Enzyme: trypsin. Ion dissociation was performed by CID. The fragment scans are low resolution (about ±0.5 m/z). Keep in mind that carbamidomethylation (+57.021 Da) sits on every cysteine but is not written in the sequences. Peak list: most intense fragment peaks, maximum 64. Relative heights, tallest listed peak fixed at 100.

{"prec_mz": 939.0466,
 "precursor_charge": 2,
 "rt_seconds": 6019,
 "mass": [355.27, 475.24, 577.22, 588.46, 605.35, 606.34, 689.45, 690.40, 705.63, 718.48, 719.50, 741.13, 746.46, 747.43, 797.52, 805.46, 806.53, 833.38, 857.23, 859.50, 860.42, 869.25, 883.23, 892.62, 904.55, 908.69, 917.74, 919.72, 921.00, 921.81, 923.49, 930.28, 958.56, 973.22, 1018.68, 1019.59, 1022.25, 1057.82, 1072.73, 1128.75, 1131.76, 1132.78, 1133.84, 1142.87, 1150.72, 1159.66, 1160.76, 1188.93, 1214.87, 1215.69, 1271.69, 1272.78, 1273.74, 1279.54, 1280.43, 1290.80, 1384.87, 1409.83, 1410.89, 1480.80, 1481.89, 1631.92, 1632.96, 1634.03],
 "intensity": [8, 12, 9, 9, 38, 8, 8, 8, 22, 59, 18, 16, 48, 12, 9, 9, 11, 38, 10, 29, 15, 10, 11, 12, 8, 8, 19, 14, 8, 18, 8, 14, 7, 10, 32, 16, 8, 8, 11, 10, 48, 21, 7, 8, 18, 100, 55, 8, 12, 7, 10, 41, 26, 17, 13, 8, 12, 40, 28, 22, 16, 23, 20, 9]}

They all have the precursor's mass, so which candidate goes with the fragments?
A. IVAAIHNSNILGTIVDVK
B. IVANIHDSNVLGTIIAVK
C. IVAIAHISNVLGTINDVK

C, IVAIAHISNVLGTINDVK. A count of matched b and y ions gives 10 for A, 4 for B and 23 for C.

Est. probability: 0.99
Annotation:
ion	m/z
y11	1159.66
b7	718.48
y11 13C	1160.76
b11	1131.76
y7	746.46
y12	1272.78
y13	1409.83
y16^2+	833.38
b6	605.35
b10	1018.68
y8	859.50
y13 13C	1410.89
y12 13C	1273.74
b16	1631.92
y14	1480.80
y13^2+	705.63
b11 13C	1132.78
b16 13C	1632.96
b7 13C	719.50
b10 13C	1019.59
y14^2+	741.13
y14 13C	1481.89
y8 13C	860.42
p-18^2+	930.28
y7 13C	747.43
b14-18	1384.87
y4	475.24
y10	1072.73
b13-18	1271.69
y15^2+	797.52
b8	805.46
y5	588.46
a7	690.40
y6	689.45
b6 13C	606.34
b12	1188.93
y9	958.56